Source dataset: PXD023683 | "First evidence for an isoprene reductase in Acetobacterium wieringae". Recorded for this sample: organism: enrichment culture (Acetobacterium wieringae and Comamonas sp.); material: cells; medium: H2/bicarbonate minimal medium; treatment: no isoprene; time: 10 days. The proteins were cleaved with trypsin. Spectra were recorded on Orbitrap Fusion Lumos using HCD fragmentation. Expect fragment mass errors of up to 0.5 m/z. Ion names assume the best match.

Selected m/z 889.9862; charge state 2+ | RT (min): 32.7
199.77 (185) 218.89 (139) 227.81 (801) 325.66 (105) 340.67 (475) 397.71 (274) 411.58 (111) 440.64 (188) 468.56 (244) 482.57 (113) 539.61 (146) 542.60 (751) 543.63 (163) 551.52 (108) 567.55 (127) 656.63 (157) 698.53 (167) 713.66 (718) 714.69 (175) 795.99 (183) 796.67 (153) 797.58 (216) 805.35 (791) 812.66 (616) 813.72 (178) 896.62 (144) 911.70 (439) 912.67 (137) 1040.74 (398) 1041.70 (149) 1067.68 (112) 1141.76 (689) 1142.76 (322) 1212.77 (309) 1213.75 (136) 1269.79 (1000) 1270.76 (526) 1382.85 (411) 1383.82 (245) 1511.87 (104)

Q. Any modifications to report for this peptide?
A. Modifications to report: none.

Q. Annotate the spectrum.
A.
- y13, 1269.79
- y16^2, 805.35
- y5, 542.60
- y7, 713.66
- y11, 1141.76
- y8, 812.66
- y13 13C, 1270.76
- y9, 911.70
- y14, 1382.85
- y10, 1040.74
- y11 13C, 1142.76
- y12, 1212.77
- y14 13C, 1383.82
- y8 13C, 813.72
- y7 13C, 714.69
- y5 13C, 543.63
- y6, 656.63
- y10 13C, 1041.70
- a6, 539.61
- y9 13C, 912.67
- y12 13C, 1213.75
- b6, 567.55
- a5, 482.57
- y15, 1511.87

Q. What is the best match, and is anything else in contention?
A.
- VAPELGATEVVGNPNIAK, almost certain, 99%

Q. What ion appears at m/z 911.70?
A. m/z 911.70 is assigned as y9, that is, the last 9 residues (VVGNPNIAK), charge 1+.

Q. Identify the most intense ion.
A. That's y13 at m/z 1269.79, in other words the last 13 residues (GATEVVGNPNIAK), charge 1+.

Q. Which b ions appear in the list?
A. b6.